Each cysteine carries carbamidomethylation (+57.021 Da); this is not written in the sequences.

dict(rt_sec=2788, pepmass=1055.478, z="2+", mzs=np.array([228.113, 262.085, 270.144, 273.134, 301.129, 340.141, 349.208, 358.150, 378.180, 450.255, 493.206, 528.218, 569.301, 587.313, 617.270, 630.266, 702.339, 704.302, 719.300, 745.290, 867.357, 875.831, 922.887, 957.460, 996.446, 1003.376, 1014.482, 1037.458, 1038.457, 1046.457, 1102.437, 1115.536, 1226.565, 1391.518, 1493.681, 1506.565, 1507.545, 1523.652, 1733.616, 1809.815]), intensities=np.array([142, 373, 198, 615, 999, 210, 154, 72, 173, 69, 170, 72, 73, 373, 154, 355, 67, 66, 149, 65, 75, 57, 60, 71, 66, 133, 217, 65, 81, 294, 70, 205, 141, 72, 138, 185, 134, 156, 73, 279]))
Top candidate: HYGSTASYQTGPSADHTTTK, probability 0.99
Theoretical neutral mass: 2108.9399 Da; Explained intensity: 64%; Bond coverage: 12 of 19; From protein: Trypsin-containing gene product A (trypsin A, A0A1T4JH19); Position in protein: 188-207; Measured neutral mass: 2108.941 Da; Order not fixed by the main ion series: H1-Y2, S4-A6, P12-A14, T18-K20
Labelled peaks: 273.134 a2; 301.129 b2; 340.141 b3-H2O; 349.208 y3; 358.150 b3; 450.255 y4; 528.218 b5-H2O; 569.301 y5-H2O; 587.313 y5; 617.270 b6; 702.339 y6; 704.302 b7; 867.357 b8; 922.887 b18-H2O++; 957.460 y9; 1014.482 y10; 1046.457 precursor-H2O++; 1115.536 y11; 1226.565 y12-NH3; 1493.681 y14; 1523.652 b15; 1809.815 y18

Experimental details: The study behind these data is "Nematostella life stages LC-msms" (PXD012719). The specimen is from Nematostella vectensis. Cleavage enzyme: trypsin. Instrument: Q Exactive (fragmentation by HCD).